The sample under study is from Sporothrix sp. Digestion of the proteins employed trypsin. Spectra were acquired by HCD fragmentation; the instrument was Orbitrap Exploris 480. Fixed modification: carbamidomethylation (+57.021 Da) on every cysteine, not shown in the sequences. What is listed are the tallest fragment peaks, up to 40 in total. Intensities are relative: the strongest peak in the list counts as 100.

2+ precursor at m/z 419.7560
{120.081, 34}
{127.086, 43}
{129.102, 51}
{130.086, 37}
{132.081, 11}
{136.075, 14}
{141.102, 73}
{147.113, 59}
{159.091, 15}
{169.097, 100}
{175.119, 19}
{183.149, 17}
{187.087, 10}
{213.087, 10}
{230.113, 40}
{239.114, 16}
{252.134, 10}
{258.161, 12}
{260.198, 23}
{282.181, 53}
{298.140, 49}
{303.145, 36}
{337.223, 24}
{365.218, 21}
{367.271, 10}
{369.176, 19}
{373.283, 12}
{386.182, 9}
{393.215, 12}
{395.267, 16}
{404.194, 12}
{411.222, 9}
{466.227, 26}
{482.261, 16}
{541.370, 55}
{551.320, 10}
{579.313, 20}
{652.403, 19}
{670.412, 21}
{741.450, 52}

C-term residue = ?
K, that is, lysine.

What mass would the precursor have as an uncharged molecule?
837.497 Da, obtained as 2 × (m/z − 1.00728).

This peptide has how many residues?
Residue count: 8.

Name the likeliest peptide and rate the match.
* PAEPALLK (99%)

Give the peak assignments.
| m/z | ion |
|---|---|
| 147.11 | y1 |
| 260.20 | y2 |
| 373.28 | y3 |
| 541.37 | y5 |
| 670.41 | y6 |
| 741.45 | y7 |
| 169.10 | b2 |
| 298.14 | b3 |
| 466.23 | b5 |
| 579.31 | b6 |
| 129.10 | y1-H2O |
| 130.09 | y1-NH3 |
| 652.40 | y6-H2O |
| 141.10 | a2 |
| 551.32 | a6 |
| 282.18 | PAL internal |
| 369.18 | AEPA internal |
| 395.27 | PALL internal |
| 411.22 | EPAL internal |

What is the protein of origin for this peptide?
Long-chain fatty acid-CoA ligase (FAA4_2, A0ABP0DRJ8, Sporothrix epigloea), residues 599 to 606.

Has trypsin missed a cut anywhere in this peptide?
Count: 0.